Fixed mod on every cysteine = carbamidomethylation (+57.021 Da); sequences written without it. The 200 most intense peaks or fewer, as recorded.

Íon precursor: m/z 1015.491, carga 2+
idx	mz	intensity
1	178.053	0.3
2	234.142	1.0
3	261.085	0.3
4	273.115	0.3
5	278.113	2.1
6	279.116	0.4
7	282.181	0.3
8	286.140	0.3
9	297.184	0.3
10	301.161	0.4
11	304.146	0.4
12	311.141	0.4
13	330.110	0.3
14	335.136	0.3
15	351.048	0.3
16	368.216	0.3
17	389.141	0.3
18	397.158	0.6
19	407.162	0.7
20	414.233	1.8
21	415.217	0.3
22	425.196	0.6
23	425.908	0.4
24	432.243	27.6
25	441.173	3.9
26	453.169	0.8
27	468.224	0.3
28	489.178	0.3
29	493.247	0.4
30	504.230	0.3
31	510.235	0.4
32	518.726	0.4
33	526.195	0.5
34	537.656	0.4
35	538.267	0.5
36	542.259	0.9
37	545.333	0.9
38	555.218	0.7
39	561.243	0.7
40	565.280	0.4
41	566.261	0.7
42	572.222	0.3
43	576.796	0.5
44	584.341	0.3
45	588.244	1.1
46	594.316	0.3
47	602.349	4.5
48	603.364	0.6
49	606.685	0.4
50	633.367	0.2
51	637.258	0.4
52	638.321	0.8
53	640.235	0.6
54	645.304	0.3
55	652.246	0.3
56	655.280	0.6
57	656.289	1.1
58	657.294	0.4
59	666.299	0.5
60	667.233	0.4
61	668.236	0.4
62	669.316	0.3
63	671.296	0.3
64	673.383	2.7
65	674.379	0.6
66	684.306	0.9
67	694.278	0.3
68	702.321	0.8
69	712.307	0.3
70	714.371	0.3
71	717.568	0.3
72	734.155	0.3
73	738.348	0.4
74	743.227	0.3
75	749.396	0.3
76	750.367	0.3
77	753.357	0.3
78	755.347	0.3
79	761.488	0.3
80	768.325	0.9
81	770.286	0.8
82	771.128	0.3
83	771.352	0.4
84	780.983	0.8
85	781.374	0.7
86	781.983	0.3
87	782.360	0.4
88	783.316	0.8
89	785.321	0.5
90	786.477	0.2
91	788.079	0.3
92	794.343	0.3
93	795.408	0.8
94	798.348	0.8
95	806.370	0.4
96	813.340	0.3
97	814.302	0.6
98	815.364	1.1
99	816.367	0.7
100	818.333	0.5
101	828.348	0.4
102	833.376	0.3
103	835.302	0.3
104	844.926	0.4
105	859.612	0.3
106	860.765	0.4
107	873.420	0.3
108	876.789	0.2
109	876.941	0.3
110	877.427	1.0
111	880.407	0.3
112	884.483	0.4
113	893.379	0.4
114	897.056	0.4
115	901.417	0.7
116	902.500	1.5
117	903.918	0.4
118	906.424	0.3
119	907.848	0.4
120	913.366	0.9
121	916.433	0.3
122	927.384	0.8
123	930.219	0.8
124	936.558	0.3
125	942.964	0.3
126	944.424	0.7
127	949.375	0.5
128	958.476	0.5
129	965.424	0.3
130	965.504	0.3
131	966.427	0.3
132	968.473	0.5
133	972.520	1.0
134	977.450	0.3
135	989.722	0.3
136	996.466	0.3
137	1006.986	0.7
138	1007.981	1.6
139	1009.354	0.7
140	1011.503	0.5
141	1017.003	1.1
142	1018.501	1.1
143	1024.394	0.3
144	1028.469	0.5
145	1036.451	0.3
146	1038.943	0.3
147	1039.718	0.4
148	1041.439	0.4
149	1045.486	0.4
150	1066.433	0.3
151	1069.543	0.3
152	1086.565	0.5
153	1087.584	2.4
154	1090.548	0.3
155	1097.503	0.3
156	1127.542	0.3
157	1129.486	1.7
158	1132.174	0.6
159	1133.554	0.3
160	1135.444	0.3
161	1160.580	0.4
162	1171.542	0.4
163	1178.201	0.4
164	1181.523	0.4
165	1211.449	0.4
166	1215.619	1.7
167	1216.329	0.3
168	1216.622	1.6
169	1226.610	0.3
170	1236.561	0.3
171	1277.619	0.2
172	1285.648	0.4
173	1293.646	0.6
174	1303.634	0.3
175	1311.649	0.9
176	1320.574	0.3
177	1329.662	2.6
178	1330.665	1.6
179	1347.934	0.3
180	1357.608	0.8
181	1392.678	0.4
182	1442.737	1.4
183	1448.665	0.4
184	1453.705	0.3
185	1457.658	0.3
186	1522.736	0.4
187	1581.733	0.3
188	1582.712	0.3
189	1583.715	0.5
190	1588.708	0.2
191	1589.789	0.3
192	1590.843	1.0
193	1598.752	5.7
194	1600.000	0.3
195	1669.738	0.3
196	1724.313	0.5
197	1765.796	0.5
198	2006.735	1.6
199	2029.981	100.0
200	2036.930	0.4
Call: YNYFLNENADLAGIPTSK
Reliability: 99%
Mods: none
Chemical formula: C92H136N22O30
Cleavages seen: 14 of 17
Measured neutral mass: 2028.967 Da
Order not fixed by the main ion series: Y1-N2, P15-T16, S17-K18
Ion assignments:
234.142	y2+
261.085	b2-NH3+
278.113	b2+
279.116	b2+ M+1
286.140	internal PTS
414.233	y4-H2O+
415.217	y4-NH3+
432.243	y4+
441.173	b3+
538.267	internal NYFL
545.333	y5+
584.341	y6-H2O+
588.244	b4+
602.349	y6+
673.383	y7+
684.306	b5-NH3+
786.477	y8+
795.408	y15++
798.348	b6-NH3+
815.364	b6+
816.367	b6+ M+1
876.941	y16++
884.483	y9-NH3+
927.384	b7-NH3+
944.424	b7+
972.520	y10+
1006.986	precursor-NH3++
1041.439	b8-NH3+
1069.543	y11-NH3+
1086.565	y11+
1129.486	b9+
1215.619	y12+
1216.622	y12+ M+1
1311.649	y13-H2O+
1329.662	y13+
1330.665	y13+ M+1
1357.608	b11+
1442.737	y14+
1581.733	b14-NH3+
1589.789	y15+
1598.752	b14+
2029.981	precursor+

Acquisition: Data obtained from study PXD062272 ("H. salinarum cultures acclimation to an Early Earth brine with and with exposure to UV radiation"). Source organism: Halobacterium salinarum NRC-1. Sample conditions: strain: NRC-1; material: cell envelope extract; extract: cell envelope proteins, tryptic digest. The protease used was trypsin. Run on maXis.